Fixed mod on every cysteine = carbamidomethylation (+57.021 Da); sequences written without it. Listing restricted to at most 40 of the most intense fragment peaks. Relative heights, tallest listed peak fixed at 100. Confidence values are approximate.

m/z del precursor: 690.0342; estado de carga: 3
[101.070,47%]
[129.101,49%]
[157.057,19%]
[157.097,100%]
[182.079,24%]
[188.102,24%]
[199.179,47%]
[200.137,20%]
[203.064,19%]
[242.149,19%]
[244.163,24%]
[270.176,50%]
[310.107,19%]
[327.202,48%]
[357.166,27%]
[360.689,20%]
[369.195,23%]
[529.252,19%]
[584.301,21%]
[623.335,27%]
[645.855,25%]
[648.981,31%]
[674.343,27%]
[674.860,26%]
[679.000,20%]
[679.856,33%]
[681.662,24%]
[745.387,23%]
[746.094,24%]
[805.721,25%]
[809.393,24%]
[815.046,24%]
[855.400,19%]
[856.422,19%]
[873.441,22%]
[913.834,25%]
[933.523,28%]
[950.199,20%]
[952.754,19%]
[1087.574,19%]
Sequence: (carb)-IIGAVDQIQLTQAQLEER
Reliability: 40%
Runners-up: none
Measured neutral mass: 2067.081 Da
Peak assignments: 674.343 = y5; 745.387 = y6; 873.441 = y7; 1087.574 = y9; 157.097 = b1; 270.176 = b2; 327.202 = b3; 856.422 = y7-NH3; 129.101 = a1; 242.149 = int(IGA); 101.070 = Imm-Q

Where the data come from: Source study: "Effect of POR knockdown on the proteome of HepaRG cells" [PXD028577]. organism=Homo sapiens. Conditions of this sample: strain: HepaRG; material: differentiated HepaRG cells. Protease: trypsin. The instrument was 6550 iFunnel Q-TOF LC/MS.